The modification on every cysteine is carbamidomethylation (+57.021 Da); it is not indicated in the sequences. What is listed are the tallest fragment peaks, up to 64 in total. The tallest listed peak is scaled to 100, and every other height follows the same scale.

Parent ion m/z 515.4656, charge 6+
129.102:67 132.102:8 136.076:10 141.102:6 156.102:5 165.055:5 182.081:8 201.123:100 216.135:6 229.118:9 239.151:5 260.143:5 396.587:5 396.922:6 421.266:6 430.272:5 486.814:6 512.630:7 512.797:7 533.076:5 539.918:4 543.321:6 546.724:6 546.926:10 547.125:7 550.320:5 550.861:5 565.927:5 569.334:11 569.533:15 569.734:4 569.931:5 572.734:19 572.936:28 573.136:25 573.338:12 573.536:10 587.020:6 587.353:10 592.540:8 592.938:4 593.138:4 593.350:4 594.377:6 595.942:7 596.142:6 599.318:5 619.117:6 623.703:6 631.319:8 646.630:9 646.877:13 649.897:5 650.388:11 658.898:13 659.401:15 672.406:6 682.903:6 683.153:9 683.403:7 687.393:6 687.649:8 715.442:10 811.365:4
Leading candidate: DIMKQKSELKQSNKLESKLVREKSKI - probable
Modified residues: none
Chemical formula: C133H239N39O42S
Intensity explained: 37%
Taxon: Trichoplusia ni
Observed mass: 3086.750 Da
Annotation: y1 (132.10); a2 (201.12); b2 (229.12); y10+++ (396.59); y10+++ M+1 (396.92); y7-H2O++ (421.27); y7++ (430.27); y8++ (486.81); prec-NH3^6 (512.63); prec-NH3^6 M+1 (512.80); y9++ (550.86); y15+++ (587.02); y15+++ M+1 (587.35); y10++ (594.38); y11-H2O++ (649.90); y11-NH3++ (650.39); y11++ (658.90); y11++ M+1 (659.40); y17+++ (672.41); y12++ (715.44)

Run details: Sample origin: Trichoplusia ni. Sample details: strain: High Five cells; material: purified recombinant human UBR4/KCMF1/CALM1 complex with copurified insect proteins; extract: HisTrap affinity and size-exclusion purification. The proteins were cleaved with Asp-N. The peptide ions were fragmented by HCD; the mass spectrometer was Orbitrap Exploris 480.